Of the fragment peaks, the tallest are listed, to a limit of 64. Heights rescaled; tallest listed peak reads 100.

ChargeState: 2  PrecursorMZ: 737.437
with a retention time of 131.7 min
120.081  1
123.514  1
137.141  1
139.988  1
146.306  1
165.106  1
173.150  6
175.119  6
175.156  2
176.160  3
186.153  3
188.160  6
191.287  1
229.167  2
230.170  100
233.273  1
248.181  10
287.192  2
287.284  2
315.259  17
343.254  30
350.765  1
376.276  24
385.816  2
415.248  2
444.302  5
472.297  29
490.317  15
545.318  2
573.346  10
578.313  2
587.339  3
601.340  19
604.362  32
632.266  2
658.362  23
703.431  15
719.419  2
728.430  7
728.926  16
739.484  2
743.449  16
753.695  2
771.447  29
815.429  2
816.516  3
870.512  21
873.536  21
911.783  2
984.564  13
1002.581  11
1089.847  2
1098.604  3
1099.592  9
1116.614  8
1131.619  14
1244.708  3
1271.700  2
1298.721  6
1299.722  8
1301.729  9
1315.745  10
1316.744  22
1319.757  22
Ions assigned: 376.28 -> y1, 490.32 -> y2, 604.36 -> y3, 703.43 -> y4, 816.52 -> y5, 873.54 -> y6, 1002.58 -> y7, 1131.62 -> y8, 343.25 -> b1, 472.30 -> b2, 601.34 -> b3, 658.36 -> b4, 771.45 -> b5, 870.51 -> b6, 984.56 -> b7, 1098.60 -> b8, 587.34 -> y3-NH3, 315.26 -> a1, 444.30 -> a2, 573.35 -> a3, 743.45 -> a5, 728.43 -> precursor-H2O(2+), 728.93 -> precursor-NH3(2+), 230.17 -> intact tag
Sequence: (tmt)-LEEGLVNNK(tmt)
How sure: 0.99
Modifications: a TMT 6/10/11-plex tag on the N-terminus and a TMT 6/10/11-plex tag on K9; Chemical formula: C59[13C]8H114N14[15N]2O20; Calculated mass: 1472.8604 Da; Explained intensity: 73%; Source protein: WD repeat-containing protein 36 (WDR36, Q8NI36); Residues: 775-783; Observed mass: 1472.859 Da

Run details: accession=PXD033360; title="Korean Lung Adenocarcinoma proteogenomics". Organism of origin: Homo sapiens. Recorded for this sample: material: lung tissue; clinical group: never-smoker lung adenocarcinoma without EGFR or ALK alteration; extract: tryptic peptides, high-pH reversed-phase fraction, global proteome; fraction: 14. Enzymatic digestion was performed using trypsin. Mass spectrometer: Q Exactive. Fragmentation method: HCD.